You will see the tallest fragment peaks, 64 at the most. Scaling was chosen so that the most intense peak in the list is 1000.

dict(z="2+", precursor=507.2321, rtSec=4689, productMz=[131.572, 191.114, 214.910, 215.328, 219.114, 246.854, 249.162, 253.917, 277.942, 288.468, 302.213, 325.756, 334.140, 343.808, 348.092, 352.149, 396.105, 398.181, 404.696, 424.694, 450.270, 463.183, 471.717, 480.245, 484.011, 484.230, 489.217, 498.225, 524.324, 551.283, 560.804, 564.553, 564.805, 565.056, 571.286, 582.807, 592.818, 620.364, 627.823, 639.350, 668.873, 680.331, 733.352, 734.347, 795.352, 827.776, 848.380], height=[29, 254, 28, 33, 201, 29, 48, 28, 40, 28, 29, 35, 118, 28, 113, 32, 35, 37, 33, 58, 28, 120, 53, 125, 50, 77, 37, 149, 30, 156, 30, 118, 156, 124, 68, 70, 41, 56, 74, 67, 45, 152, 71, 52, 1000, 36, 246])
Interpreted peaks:
y3	352.149
y4	480.245
y5	551.283
y6	680.331
y7	795.352
y7(2+)	398.181
y8(2+)	471.717
b2	219.114
b3	334.140
b4	463.183
b7	733.352
b8	848.380
b8(2+)	424.694
parent-18(2+)	498.225
Interpretation: AFDEAKADF 99%
Mods: none | Elemental formula: C46H64N10O16 | Calculated monoisotopic mass: 1012.4502 Da | Bonds covered: 8 of 8 | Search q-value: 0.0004 | Species: Homo sapiens | Measured neutral mass: 1012.450 Da | Order taken from the database: none

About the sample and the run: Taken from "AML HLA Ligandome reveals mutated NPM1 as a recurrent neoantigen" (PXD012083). This one is from Homo sapiens. The study profiles HLA class I and class II (HLA-DR) ligandomes of primary acute myeloid leukemia tumor samples and two AML cell lines to look for endogenous neoantigens from recurrent shared mutations such as NPM1. Thirteen patient PBMC samples were each measured three times with complementary acquisition methods on an Orbitrap Elite, and the cell lines were measured on a Fusion Lumos. Experimental condition: material: peripheral blood mononuclear cells; clinical group: acute myeloid leukemia; extract: HLA-bound peptides (immunoprecipitation). No protease step here; the peptides were measured undigested. Fragmentation was carried out by CID.